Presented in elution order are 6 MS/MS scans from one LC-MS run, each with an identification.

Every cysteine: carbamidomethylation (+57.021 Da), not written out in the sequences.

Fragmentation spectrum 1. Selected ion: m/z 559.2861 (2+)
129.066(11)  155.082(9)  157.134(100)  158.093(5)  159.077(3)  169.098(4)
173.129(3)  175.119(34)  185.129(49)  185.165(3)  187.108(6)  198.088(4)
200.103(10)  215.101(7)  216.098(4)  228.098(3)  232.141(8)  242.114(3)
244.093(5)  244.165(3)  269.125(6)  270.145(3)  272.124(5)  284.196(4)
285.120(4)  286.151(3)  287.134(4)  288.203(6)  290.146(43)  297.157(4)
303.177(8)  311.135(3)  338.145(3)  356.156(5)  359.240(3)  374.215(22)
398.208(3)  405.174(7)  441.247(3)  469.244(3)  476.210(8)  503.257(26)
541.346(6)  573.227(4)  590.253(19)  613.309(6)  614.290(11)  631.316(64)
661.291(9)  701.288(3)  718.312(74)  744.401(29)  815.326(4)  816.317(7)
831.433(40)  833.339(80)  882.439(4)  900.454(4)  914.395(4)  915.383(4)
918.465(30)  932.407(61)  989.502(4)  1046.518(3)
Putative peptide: AGASSIQEAAGR - 99%
Peak assignments: b2 (129.066) | y1-NH3 (158.093) | y1 (175.119) | internal GAS-H2O (198.088) | b3 (200.103) | internal GAS (216.098) | y2 (232.141) | b4-H2O (269.125) | internal EAA (272.124) | y3-NH3 (286.151) | b4 (287.134) | y3 (303.177) | b5-H2O (356.156) | y4 (374.215) | b6-H2O (469.244) | y5 (503.257) | y6-H2O (613.309) | y6-NH3 (614.290) | y6 (631.316) | y7 (744.401) | y8 (831.433) | y9-H2O (900.454) | y9 (918.465) | y10 (989.502) | y11 (1046.518)
Probably co-isolated: AIVDGANADDR [z=2] - b2 (185.129) | b3 (284.196) | y2 (290.146) | y3 (405.174) | y4 (476.210) | y5 (590.253) | y6 (661.291) | y7 (718.312) | y8 (833.339) | y9 (932.407)

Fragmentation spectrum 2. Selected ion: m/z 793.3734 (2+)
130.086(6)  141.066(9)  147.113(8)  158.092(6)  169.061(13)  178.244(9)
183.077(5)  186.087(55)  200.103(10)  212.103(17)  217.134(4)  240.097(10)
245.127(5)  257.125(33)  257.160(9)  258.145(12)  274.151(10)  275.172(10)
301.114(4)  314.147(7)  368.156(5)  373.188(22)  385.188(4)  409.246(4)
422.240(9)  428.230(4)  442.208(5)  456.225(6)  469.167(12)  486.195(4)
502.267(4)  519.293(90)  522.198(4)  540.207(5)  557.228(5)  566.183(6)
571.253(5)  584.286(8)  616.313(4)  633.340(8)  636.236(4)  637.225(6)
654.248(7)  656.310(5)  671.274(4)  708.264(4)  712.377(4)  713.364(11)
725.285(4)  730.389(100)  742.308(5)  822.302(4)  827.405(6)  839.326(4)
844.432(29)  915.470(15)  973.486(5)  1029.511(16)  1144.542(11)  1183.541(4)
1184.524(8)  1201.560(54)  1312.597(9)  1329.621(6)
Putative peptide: ANAQGDNANPNPFQK - 99%
Peak assignments: y1-NH3 (130.086) | y1 (147.113) | a2 (158.092) | b2-NH3 (169.061) | b2 (186.087) | internal AQ (200.103) | internal NP (212.103) | internal PF-CO (217.134) | b3-NH3 (240.097) | internal PF (245.127) | b3 (257.125) | y2-H2O (257.160) | y2-NH3 (258.145) | y2 (275.172) | internal QGD (301.114) | internal NAQ (314.147) | b4-NH3 (368.156) | internal PFQ (373.188) | b4 (385.188) | y3 (422.240) | b5 (442.208) | internal PNPF (456.225) | y4-NH3 (502.267) | y4 (519.293) | b6-NH3 (540.207) | b6 (557.228) | internal PNPFQ (584.286) | y5-NH3 (616.313) | y5 (633.340) | b7-NH3 (654.248) | y12-H2O++ (656.310) | b7 (671.274) | y6-NH3 (713.364) | b8-NH3 (725.285) | y6 (730.389) | b8 (742.308) | y7-NH3 (827.405) | b9-NH3 (839.326) | y7 (844.432) | y8 (915.470) | y9 (1029.511) | y10 (1144.542) | y11-H2O (1183.541) | y11-NH3 (1184.524) | y11 (1201.560) | y12-NH3 (1312.597) | y12 (1329.621)

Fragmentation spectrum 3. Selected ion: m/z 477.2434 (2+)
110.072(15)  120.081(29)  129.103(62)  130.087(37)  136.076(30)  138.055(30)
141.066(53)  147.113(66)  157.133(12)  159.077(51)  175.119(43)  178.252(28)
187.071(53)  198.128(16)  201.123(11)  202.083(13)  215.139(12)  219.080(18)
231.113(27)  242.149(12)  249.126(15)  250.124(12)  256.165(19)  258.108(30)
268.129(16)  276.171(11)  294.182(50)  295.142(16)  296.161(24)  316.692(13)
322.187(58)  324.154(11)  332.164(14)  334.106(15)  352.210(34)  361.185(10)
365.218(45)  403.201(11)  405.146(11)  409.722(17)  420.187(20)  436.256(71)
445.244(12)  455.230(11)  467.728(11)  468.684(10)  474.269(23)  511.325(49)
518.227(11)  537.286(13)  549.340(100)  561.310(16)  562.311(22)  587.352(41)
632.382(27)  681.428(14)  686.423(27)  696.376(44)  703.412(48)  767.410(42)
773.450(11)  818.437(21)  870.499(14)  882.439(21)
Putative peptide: ADAM(ox)LAAFK - 99%
Peak assignments: immonium F (120.081) | y1-H2O (129.103) | y1-NH3 (130.087) | y1 (147.113) | a2 (159.077) | b2 (187.071) | internal LAA (256.165) | b3 (258.108) | y2-H2O (276.171) | y2 (294.182) | internal AM(ox)L (332.164) | internal DAM(ox) (334.106) | y3 (365.218) | internal AM(ox)LA (403.201) | b4 (405.146) | y4 (436.256) | parent-CH4SO++ (445.244) | b5 (518.227) | y5 (549.340) | y6 (696.376) | y7-CH4SO (703.412) | y7 (767.410) | y8-CH4SO (818.437) | y8 (882.439)

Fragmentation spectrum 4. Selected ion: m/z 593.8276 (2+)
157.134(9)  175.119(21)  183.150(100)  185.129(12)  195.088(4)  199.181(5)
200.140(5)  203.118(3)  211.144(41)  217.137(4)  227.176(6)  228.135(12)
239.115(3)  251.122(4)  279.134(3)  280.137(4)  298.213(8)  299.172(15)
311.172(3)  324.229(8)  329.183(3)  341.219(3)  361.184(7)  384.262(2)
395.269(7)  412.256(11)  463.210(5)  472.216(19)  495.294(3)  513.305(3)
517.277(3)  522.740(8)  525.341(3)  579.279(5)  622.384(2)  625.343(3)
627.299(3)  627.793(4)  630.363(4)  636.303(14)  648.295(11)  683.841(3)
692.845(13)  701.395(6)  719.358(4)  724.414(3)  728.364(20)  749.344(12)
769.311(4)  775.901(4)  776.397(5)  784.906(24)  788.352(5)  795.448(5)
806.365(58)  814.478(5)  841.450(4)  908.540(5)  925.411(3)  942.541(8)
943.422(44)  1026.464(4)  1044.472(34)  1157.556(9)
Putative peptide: FMLAVLHEAR - 90%
Peak assignments: y1 (175.119) | a2 (251.122) | y5 (625.343) | y6 (724.414) | y7 (795.448) | y8 (908.540)

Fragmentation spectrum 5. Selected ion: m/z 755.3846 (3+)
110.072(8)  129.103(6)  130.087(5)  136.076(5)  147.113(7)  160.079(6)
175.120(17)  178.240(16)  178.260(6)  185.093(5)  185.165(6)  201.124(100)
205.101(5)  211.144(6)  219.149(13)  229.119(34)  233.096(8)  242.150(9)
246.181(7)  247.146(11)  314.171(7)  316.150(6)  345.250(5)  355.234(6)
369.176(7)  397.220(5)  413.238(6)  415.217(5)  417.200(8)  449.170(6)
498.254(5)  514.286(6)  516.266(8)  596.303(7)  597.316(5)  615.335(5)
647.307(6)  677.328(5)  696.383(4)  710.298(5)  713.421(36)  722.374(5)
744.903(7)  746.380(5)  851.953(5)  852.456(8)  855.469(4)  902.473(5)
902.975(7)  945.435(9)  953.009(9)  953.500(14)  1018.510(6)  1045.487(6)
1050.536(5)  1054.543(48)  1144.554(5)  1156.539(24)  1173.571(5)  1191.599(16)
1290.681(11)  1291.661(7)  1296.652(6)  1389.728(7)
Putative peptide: DIMTTDVVVVHPEDPVGDVVK - 99%
Peak assignments: immonium H (110.072) | y1-H2O (129.103) | y1-NH3 (130.087) | y1 (147.113) | a2 (201.124) | internal MT-CO (205.101) | b2 (229.119) | internal MT (233.096) | y2 (246.181) | internal DVV (314.171) | internal TDV (316.150) | y3 (345.250) | internal DPVG (369.176) | internal DVVV (413.238) | internal TDVV (415.217) | internal TTDV (417.200) | internal MTTD (449.170) | y11++ (596.303) | y7 (713.421) | y14++ (744.903) | y16++ (851.953) | y16++ iso1 (852.456) | y17++ (902.473) | y17++ iso1 (902.975) | y18++ (953.009) | y10 (1054.543) | y11 (1191.599) | y12 (1290.681) | y13 (1389.728)

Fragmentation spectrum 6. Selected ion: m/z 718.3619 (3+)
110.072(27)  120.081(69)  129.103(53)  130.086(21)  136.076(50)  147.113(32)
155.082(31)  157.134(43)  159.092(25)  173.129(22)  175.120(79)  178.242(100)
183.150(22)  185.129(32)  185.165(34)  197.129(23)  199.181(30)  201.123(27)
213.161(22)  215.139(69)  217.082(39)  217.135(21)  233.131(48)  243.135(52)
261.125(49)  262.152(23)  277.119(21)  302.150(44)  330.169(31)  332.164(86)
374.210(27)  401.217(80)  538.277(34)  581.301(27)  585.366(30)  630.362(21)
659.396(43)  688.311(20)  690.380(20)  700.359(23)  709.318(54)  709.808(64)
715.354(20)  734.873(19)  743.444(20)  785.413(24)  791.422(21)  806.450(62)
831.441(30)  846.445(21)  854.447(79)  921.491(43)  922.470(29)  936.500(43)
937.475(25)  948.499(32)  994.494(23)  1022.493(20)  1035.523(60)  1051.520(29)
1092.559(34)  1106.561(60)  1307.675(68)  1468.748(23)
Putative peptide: LEDSQIEFVNFHLTTFGR - 90%
Peak assignments: immonium H (110.072) | immonium F (120.081) | y1 (175.120) | a2 (215.139) | b2 (243.135) | a3 (330.169) | y9-NH3++ (538.277) | y5 (581.301) | y7 (831.441) | y14-NH3++ (846.445) | y9 (1092.559)

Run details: The biological source of the sample is Moorella thermoacetica ATCC 39073. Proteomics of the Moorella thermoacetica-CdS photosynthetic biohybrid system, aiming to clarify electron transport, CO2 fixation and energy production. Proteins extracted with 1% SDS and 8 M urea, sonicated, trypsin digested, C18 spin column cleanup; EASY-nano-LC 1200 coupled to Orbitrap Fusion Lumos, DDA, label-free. The sample: strain: ATCC 39073. The protease here was trypsin. Fragmentation: HCD; instrument: Orbitrap Fusion Lumos.